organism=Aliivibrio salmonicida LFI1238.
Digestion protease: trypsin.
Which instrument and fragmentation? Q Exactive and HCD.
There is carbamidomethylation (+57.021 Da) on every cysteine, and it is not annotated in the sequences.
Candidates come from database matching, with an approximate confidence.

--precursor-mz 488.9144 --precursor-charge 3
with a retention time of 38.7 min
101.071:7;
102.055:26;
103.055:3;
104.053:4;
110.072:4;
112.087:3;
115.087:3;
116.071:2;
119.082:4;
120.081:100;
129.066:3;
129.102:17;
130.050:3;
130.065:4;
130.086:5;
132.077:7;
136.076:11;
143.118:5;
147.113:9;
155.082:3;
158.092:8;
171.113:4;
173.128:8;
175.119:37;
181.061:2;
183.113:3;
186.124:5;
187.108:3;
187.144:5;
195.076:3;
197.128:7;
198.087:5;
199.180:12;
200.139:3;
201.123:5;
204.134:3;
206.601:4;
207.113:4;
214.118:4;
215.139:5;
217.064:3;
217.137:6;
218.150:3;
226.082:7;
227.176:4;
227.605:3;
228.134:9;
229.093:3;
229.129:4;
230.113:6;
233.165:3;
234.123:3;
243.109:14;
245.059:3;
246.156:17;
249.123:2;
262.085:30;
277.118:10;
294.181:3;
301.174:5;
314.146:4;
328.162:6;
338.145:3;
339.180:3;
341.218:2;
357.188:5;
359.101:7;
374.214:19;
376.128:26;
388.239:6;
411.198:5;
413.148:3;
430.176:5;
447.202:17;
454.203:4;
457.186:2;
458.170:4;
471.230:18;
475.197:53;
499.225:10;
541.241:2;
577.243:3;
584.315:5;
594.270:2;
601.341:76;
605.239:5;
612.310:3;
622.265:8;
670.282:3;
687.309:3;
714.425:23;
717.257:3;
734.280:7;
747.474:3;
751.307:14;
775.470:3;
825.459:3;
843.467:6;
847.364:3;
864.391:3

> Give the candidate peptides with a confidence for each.
1) M[Oxidation]NNVFEIINQAR | 99%

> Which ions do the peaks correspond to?
101.071: imm Q
102.055: imm E
104.053: imm M
112.087: imm R-17
120.081: imm F
158.092: y1-17
175.119: y1
186.124: internal NV-28
198.087: b2-64
199.180: internal II-28
200.139: internal IN-28
214.118: internal NV
227.176: internal II
228.134: internal IN
229.093: internal NN
229.129: y2-17
243.109: internal NQ
245.059: b2-17
246.156: y2
249.123: internal FE-28
262.085: b2
277.118: internal FE
301.174: y5^2+
314.146: internal NQA
328.162: internal NNV
341.218: internal IIN
357.188: y3-17
359.101: b3-17
374.214: y3
376.128: b3
411.198: b4-64
447.202: a4
457.186: b4-18
458.170: b4-17
471.230: y4-17
475.197: b4
584.315: y5-17
594.270: a5
601.341: y5
605.239: b5-17
622.265: b5
687.309: b6-64
714.425: y6
734.280: b6-17
751.307: b6
825.459: y7-18
843.467: y7
847.364: b7-17
864.391: b7

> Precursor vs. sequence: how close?
The calculated m/z comes out at 488.9136, for an error of +1.5 ppm.